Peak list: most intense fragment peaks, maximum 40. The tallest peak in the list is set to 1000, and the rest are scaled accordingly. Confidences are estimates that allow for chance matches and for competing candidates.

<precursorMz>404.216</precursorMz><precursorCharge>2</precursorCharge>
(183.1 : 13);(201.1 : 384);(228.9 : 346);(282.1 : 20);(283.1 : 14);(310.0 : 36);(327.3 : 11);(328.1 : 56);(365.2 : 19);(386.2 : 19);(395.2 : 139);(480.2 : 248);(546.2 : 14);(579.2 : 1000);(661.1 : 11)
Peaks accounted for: y4 = 480.2 | y5 +V = 579.2 | b2 +DL = 228.9 | b3 +V = 328.1 | b3-H2O = 310.0 | a2 = 201.1 | precursor-H2O++ = 395.2
Suggested sequence: DLVDFAK - very strong
Explained intensity: 95% | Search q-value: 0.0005 | Precursor neutral mass: 806.417 Da | Order not fixed by the main ion series: D1-L2, D4-K7

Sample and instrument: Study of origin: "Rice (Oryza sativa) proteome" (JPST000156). The sample was prepared from Oryza sativa. Sample conditions: material: undifferentiated cultured cells; extract: tryptic digest; fraction: SCX fraction 1. Proteolytic enzyme: trypsin. MS used: LTQ Orbitrap. The fragment scans are low resolution (about ±0.5 m/z).